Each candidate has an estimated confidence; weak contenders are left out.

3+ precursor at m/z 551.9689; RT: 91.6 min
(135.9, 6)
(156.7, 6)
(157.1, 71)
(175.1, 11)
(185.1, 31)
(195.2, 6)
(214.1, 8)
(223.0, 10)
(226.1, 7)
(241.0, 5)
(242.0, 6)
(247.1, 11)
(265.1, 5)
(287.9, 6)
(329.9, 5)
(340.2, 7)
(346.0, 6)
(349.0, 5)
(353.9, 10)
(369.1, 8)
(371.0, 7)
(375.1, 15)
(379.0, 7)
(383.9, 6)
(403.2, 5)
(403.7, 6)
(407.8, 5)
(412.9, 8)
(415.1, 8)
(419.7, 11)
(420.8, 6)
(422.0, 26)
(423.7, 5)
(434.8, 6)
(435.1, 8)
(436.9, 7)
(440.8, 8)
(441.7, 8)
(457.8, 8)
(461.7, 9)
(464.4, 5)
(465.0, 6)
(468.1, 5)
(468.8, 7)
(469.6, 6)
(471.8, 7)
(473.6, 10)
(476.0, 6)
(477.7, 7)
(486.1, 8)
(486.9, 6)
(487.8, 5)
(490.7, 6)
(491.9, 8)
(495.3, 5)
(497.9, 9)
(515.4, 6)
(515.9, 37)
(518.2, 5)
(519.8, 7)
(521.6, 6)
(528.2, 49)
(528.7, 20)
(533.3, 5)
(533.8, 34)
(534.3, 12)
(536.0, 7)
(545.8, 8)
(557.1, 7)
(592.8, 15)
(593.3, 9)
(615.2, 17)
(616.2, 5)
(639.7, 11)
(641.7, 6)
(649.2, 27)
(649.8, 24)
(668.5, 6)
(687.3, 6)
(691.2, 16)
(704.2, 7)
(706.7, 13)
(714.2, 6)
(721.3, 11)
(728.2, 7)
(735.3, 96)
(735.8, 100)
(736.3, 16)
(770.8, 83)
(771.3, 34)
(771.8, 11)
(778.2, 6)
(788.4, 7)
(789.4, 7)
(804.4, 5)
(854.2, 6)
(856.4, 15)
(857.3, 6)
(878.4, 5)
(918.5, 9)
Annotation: 175.1 (y1); 528.2 (y9^2); 592.8 (y10^2); 649.2 (y11^2); 706.7 (y12^2); 735.8 (y13^2); 770.8 (y14^2); 185.1 (b2); 242.0 (b3); 214.1 (a3); 157.1 (a2 or y1-H2O)
Rank 1: LAGDLEPDRLNALTR
Probability correct: 99%
Modified residues: none
Theoretical neutral mass: 1652.8846 Da
Intensity explained: 32%
Bonds covered: 7 of 14
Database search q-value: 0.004
Species: Cupriavidus necator
Neutral mass: 1652.885 Da
Order not fixed by the main ion series: P7-T14

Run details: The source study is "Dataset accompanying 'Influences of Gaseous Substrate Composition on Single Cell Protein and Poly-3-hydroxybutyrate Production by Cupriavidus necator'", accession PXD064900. The sample derives from Cupriavidus necator H16. Experimental condition: strain: H16 (ATCC 17699); material: cell pellet; medium: defined minimal medium DSM 55 modified. Peptides were generated by digestion with trypsin. These spectra were measured on Orbitrap Fusion Lumos. The fragment scans are low resolution (about ±0.5 m/z).